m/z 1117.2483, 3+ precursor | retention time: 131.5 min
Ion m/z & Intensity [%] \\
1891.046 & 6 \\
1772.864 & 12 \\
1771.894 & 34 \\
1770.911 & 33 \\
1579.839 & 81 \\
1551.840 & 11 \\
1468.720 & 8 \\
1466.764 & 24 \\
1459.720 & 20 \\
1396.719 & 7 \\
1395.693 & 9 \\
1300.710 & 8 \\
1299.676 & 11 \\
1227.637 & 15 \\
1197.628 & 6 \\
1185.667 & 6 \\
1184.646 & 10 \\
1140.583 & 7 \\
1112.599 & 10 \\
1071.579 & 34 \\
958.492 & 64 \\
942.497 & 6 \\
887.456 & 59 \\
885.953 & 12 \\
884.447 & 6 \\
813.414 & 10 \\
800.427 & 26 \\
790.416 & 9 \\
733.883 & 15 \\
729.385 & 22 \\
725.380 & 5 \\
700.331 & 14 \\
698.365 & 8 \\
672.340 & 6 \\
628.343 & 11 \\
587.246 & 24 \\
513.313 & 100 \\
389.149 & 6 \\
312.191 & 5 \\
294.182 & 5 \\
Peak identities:
513.313 y4
628.343 y5
729.385 y6
800.427 y7
887.456 y8
958.492 y9
1071.579 y10
1184.646 y11
1299.676 y12
1459.720 y13
1770.911 y16
885.953 y16^2+
942.497 y17^2+
1197.628 y22^2+
1112.599 b10
1227.637 b11
698.365 b13^2+
1466.764 b14
733.883 b14^2+
1579.839 b15
790.416 b15^2+
1891.046 b18
725.380 b14-NH3^2+
1551.840 a15
294.182 internal LPT-H2O
312.191 internal LPT
389.149 internal LC[+57.0215]D
587.246 internal PTLC[+57.0215]D
700.331 internal PTLC[+57.0215]DL
Hits:
1. ATEQLQTALRDPAALPTLC[+57.0215]DLLASATDPQIR (firm)
Modifications: carbamidomethylation on C19
Monoisotopic mass: 3348.7348 Da
Bond coverage: 16 of 30
From protein: Importin-4 isoform X1 (Ipo4, A0A9J7HGI5)
Neutral mass: 3348.723 Da
Residues whose order the peaks leave open: A1-L9, P12-A13, P16-L18, P28-R31

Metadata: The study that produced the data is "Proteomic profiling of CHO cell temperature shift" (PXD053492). Organism(s): Cricetulus griseus. Conditions of this sample: strain: CHO-K1 (monoclonal antibody producing); material: cells; medium: SFM-II; treatment: 37 °C (no shift). Protein cleavage by trypsin. The instrument in this experiment was Orbitrap Eclipse; ions were fragmented by HCD.